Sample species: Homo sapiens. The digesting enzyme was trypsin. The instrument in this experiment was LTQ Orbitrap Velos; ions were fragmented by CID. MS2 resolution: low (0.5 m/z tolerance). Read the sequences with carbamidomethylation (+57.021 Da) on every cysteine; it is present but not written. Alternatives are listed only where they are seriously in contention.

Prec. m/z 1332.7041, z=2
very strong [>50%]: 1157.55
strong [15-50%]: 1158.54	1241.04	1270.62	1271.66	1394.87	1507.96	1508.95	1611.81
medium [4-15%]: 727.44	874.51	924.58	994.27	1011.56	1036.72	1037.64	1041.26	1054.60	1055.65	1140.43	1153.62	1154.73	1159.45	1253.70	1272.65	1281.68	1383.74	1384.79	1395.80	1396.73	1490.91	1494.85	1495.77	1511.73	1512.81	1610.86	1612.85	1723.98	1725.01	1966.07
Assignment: SPSQADINKIVQILPWEQNEQVK
Confidence: fairly confident
Calculated mass: 2663.3919 Da; Precursor mass error: +0.7 ppm; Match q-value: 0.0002; Source protein: Apolipoprotein B-100 (APOB, P04114); Species: Homo sapiens; Measured neutral mass: 2663.394 Da
Fragment annotation:
y(6)-H2O 727.44
y(7) 874.51
b(9)-NH3 924.58
b(10)-H2O 1036.72
b(10)-NH3 1037.64
b(10) 1054.60
b(10) iso1 1055.65
b(11) 1153.62
b(11) iso1 1154.73
y(9) 1157.55
y(9) iso1 1158.54
y(21)^2 1241.04
y(10) 1270.62
y(10) iso1 1271.66
b(12) 1281.68
y(11) 1383.74
y(11) iso1 1384.79
b(13) 1394.87
b(13) iso1 1395.80
b(14)-NH3 1490.91
y(12)-NH3 1494.85
y(12)-NH3 iso1 1495.77
b(14) 1507.96
b(14) iso1 1508.95
y(12) 1511.73
y(12) iso1 1512.81
y(13) 1610.86
y(13) iso1 1611.81
y(14) 1723.98
y(14) iso1 1725.01
y(16) 1966.07